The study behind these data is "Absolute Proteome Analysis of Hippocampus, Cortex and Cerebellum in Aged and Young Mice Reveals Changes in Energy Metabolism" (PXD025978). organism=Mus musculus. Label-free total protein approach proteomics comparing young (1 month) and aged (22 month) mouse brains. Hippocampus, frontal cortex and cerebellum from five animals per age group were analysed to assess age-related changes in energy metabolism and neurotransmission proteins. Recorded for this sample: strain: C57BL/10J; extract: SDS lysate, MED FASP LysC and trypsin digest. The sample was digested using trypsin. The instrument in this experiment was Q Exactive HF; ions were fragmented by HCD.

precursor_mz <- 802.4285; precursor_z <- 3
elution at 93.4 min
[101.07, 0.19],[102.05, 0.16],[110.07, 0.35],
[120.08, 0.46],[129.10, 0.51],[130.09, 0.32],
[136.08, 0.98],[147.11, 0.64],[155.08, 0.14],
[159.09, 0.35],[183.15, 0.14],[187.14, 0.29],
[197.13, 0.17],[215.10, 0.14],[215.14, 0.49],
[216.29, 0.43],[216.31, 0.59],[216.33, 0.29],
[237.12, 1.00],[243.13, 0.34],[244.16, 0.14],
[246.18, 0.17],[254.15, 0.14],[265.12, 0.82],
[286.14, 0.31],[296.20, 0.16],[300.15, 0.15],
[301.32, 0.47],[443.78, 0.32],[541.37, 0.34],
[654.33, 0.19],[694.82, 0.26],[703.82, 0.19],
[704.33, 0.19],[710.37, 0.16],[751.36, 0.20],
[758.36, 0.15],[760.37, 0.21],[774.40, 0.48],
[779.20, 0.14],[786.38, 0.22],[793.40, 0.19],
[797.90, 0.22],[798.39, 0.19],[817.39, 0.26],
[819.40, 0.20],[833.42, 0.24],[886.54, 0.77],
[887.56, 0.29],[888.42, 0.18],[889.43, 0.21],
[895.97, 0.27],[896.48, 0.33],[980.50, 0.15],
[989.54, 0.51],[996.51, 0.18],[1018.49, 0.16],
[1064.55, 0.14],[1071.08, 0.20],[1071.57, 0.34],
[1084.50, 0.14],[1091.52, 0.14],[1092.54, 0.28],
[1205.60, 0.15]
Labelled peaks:
y1: 147.11
y2: 246.18
y5: 541.37
y8: 886.54
y8++: 443.78
y17++: 989.54
y18++: 1071.08
b2: 265.12
b11++: 703.82
b12++: 760.37
y1-H2O: 129.10
y1-NH3: 130.09
b11-H2O++: 694.82
b12-H2O++: 751.36
a2: 237.12
int LT-CO: 187.14
int PV: 197.13
int LT: 215.14
int PVV: 296.20
immonium E: 102.05
immonium H: 110.07
immonium F: 120.08
immonium Y: 136.08
Assignment: TYYPNHREMLTLPTFPVVVK [0.90]
PTMs: none
Precursor error: +1.0 ppm
Bond coverage: 7 of 19
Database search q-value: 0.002
Measured neutral mass: 2404.264 Da
Peptide ends: one end was not made by the enzyme
Order not shown by the fragments: T1-Y2, P4-T11, P13-F15, P16-V18